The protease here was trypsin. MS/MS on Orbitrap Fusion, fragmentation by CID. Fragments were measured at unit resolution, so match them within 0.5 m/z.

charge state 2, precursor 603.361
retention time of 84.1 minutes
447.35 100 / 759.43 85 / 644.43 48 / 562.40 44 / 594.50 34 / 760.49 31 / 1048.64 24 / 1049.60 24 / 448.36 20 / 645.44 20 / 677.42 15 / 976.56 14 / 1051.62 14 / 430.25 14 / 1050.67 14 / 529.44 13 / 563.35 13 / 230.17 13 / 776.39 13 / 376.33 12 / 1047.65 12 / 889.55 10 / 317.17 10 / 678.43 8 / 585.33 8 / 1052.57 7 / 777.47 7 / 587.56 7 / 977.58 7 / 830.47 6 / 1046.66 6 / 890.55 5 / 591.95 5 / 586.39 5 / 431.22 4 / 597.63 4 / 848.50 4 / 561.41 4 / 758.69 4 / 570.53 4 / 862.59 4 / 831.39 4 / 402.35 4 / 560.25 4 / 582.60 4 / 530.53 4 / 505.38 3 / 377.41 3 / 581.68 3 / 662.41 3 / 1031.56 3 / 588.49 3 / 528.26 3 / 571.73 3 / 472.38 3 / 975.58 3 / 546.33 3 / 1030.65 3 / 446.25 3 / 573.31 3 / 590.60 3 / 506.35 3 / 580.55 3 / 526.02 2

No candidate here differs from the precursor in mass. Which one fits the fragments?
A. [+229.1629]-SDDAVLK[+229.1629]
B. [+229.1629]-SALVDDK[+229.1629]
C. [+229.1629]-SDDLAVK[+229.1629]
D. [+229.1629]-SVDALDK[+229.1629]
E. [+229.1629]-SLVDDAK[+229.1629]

Answer: E
Compare the matched b and y ions: 5 for A, 4 for B, 5 for C, 4 for D and 12 for E.

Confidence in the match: very strong
Fragment assignments: b1 = 317.17, y1 = 376.33, y1 13C = 377.41, a2 = 402.35, b2 = 430.25, b2 13C = 431.22, y2 = 447.35, y2 13C = 448.36, b3 = 529.44, b3 13C = 530.53, y3 = 562.40, y3 13C = 563.35, prec-H2O++ = 594.50, b4 = 644.43, b4 13C = 645.44, y4 = 677.42, y4 13C = 678.43, b5 = 759.43, b5 13C = 760.49, y5 = 776.39, y5 13C = 777.47, b6 = 830.47, b6 13C = 831.39, y6 = 889.55, y6 13C = 890.55